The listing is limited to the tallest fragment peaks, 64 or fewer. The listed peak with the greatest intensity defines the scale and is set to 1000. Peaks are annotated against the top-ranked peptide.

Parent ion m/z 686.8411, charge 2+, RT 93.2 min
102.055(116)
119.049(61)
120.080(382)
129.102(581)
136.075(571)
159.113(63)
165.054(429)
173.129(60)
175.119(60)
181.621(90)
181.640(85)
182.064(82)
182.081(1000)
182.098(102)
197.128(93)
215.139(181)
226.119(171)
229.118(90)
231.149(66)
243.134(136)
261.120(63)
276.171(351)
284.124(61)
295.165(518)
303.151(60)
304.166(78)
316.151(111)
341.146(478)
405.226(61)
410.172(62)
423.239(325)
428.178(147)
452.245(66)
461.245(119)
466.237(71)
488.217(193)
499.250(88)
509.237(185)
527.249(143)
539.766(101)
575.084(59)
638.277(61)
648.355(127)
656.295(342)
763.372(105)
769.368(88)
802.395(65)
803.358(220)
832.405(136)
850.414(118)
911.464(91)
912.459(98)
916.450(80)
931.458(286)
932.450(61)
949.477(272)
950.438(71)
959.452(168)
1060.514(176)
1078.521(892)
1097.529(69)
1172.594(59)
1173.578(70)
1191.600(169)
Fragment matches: y1 = 182.081, y2 = 295.165, y8 = 950.438, y9 = 1097.529, b2 = 276.171, b3 = 423.239, b5 = 648.355, b6 = 763.372, b7 = 850.414, b8 = 949.477, b9 = 1078.521, b9++ = 539.766, b10 = 1191.600, b3-H2O = 405.226, b7-H2O = 832.405, b8-H2O = 931.458, b8-NH3 = 932.450, b8-H2O++ = 466.237, b9-H2O = 1060.514, b10-H2O = 1173.578, internal-EL-CO = 215.139, internal-PQ = 226.119, internal-VE = 229.118, internal-EL = 243.134, internal-SVE = 316.151, internal-PQD = 341.146, internal-PQDS = 428.178, internal-FPQD = 488.217, internal-PQDSV = 527.249, imm(E) = 102.055, imm(F) = 120.080, imm(Y) = 136.075
Rank 1: FKFPQDSVELY
P(correct): 99%
Close rivals: none close
PTMs: none | Chemical formula: C66H93N13O19 | Precursor mass error: -2.5 ppm | Bonds covered: 8 of 10 | Observed mass: 1371.668 Da | Cleavage: one end was not made by the enzyme | Order not shown by the fragments: F1-K2, P4-Q5

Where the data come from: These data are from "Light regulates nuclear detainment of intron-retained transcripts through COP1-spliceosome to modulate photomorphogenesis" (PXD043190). Sampled organism(s): Arabidopsis thaliana. The digesting enzyme was trypsin. Acquired on Orbitrap Fusion with HCD.